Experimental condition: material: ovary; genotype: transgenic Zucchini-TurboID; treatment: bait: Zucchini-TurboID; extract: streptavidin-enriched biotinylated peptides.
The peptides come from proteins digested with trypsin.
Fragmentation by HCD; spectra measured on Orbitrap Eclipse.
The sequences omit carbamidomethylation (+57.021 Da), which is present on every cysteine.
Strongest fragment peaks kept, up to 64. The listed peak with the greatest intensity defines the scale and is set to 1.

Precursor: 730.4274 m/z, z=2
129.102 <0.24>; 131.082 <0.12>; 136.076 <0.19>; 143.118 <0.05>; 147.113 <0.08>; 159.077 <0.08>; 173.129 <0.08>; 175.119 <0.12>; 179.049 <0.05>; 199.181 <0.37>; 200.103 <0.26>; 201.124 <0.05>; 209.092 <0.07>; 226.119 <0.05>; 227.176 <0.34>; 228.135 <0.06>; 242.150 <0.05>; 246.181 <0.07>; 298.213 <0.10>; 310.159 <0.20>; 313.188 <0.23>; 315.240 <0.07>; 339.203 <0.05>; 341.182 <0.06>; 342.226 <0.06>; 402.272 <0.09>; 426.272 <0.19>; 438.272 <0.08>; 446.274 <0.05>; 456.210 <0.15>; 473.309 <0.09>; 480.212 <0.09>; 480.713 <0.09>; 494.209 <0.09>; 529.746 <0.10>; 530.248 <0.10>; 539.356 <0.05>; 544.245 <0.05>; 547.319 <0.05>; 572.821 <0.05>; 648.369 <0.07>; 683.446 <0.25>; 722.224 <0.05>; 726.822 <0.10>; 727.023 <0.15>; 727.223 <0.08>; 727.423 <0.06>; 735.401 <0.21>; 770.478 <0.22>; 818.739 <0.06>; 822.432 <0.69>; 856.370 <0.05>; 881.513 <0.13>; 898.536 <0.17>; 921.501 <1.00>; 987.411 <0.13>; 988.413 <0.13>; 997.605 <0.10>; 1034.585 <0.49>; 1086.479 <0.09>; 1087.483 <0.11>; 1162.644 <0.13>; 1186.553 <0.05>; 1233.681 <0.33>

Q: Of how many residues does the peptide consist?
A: Length: 14 residues.

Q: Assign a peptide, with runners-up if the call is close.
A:
- LIAQIVSSTTASLR (prob. 0.99)

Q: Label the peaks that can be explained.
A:
131.082  internal-AS-CO
159.077  internal-AS
173.129  internal-SL-CO
175.119  y_1
199.181  a_2
200.103  internal-AQ
201.124  internal-SL
227.176  b_2
242.150  internal-QI
298.213  b_3
313.188  internal-IAQ
426.272  b_4
446.274  y_4
539.356  b_5
547.319  y_5
572.821  y_11-H2O++
648.369  y_6
735.401  y_7
822.432  y_8
921.501  y_9
1034.585  y_10
1162.644  y_11
1233.681  y_12